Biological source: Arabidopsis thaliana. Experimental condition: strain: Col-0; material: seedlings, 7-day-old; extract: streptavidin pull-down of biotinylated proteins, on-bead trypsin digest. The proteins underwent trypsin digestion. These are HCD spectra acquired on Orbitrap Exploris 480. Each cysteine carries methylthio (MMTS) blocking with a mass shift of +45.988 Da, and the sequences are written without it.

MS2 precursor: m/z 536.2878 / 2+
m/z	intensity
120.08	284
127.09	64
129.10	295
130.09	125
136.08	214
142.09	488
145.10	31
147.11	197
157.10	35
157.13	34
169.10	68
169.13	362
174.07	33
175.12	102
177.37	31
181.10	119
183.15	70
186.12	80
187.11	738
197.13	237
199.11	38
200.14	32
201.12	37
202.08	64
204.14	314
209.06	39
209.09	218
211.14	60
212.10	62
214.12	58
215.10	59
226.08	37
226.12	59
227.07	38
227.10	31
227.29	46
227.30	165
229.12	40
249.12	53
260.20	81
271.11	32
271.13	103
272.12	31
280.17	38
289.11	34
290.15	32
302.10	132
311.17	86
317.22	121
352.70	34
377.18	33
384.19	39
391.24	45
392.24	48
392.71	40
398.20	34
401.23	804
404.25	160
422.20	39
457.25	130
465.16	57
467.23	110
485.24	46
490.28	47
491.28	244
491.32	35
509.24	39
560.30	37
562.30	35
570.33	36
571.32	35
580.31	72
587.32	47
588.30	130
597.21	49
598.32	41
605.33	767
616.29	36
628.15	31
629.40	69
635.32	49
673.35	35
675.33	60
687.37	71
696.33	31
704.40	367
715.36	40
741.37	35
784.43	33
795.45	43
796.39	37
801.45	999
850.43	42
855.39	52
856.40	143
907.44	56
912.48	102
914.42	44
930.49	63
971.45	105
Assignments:
801.45 → y8
401.23 → y8^2+
605.33 → y6
187.11 → y2-NH3
142.09 → b1
704.40 → y7
169.13 → int. PV-CO
204.14 → y2
129.10 → y1-H2O
491.28 → y5
197.13 → int. PV
209.09 → int. EP-H2O
147.11 → y1
404.25 → y4
588.30 → y6-NH3
130.09 → y1-NH3
317.22 → y3
271.13 → b2
912.48 → y9-H2O
311.17 → int. PVN
186.12 → y2-H2O
687.37 → y7-NH3
202.08 → int. NS
930.49 → y9
214.12 → int. VN
587.32 → y6-H2O
485.24 → int. PVNSS
850.43 → b8-H2O
598.32 → int. PVNSSL
392.71 → y8-NH3^2+
199.11 → int. EP-CO
201.12 → int. SL
289.11 → int. NSS
352.70 → y7^2+
398.20 → int. PVNS
271.11 → int. NSS-H2O
227.10 → int. EP
Leading candidate: [Acetyl]-VEPVNSSLGK (confident)
Modifications: acetylation on the N-terminus
Share of listed intensity explained: 66%
Bonds covered: 9 of 9
Neutral mass: 1070.561 Da